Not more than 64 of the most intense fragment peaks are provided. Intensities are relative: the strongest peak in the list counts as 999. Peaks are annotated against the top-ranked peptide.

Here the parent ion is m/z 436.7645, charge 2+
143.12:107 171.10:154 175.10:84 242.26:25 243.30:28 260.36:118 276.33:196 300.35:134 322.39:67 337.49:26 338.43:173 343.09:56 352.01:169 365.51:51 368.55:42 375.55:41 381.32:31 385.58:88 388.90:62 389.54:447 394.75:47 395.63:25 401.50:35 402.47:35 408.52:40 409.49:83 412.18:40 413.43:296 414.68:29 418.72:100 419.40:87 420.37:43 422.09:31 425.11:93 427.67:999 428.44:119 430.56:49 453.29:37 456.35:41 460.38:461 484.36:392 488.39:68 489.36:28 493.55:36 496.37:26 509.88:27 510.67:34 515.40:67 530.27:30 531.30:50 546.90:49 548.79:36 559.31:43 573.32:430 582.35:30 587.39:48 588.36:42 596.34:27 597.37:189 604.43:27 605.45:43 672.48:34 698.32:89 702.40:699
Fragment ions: 143.12 a2; 171.10 b2; 175.10 y1; 276.33 y2; 300.35 b3; 352.01 y6++; 389.54 y3; 413.43 b4; 427.67 parent-H2O++; 460.38 y4; 484.36 b5; 573.32 y5; 597.37 b6; 698.32 b7; 702.40 y6
Assignment: GIELAITR 99%
Mods: none; Formula: C38H69N11O12; Theoretical neutral mass: 871.5127 Da; Mass error: +2.0 ppm; Share of listed intensity explained: 66%; Backbone bonds with an ion: 6 of 7; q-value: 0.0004; Organism: Bemisia tabaci; Precursor neutral mass: 871.514 Da

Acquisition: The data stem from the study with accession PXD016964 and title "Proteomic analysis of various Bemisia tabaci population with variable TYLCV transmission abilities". Material from Bemisia tabaci was analysed. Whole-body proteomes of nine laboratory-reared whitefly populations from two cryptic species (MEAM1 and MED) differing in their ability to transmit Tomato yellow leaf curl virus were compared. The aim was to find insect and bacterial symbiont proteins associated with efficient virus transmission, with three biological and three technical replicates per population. The proteins had been digested by trypsin. The experiment used LTQ Orbitrap Velos as its mass spectrometer. Low-resolution MS/MS; allow 0.5 m/z on fragment masses.